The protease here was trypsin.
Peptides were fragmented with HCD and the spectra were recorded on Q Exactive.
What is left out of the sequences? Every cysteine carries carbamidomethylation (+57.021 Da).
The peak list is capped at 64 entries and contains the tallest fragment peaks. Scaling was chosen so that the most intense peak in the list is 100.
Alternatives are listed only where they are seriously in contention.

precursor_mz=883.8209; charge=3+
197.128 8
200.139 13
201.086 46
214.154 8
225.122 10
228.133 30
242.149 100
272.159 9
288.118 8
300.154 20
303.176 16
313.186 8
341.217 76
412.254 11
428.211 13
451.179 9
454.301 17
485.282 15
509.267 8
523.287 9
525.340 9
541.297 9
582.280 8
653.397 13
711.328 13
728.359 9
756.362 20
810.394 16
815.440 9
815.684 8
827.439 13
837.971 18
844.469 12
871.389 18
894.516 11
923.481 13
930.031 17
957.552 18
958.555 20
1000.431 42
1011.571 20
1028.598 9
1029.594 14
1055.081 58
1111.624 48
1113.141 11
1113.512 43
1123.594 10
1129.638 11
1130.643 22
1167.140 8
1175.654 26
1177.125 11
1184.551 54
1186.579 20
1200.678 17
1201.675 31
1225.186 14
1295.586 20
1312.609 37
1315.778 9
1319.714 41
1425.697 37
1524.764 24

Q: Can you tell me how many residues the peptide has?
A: The peptide is 26 residues long.

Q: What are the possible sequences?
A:
1. AEVQLSYAIGVAKPVSILVESFGSGK [high, 99%]

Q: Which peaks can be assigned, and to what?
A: 201.086 [b2]; 228.133 [GVA internal]; 242.149 [AIG internal]; 272.159 [a3]; 300.154 [b3]; 341.217 [VQL internal]; 412.254 [KPVS internal]; 428.211 [b4]; 523.287 [b5-18]; 541.297 [b5]; 582.280 [y6]; 711.328 [y7]; 810.394 [y8]; 837.971 [y17^2]; 894.516 [y18^2]; 923.481 [y9]; 930.031 [y19^2]; 1011.571 [y20^2]; 1055.081 [y21^2]; 1111.624 [y22^2]; 1123.594 [y11]; 1167.140 [y23-17^2]; 1175.654 [y23^2]; 1225.186 [y24^2]; 1319.714 [y13]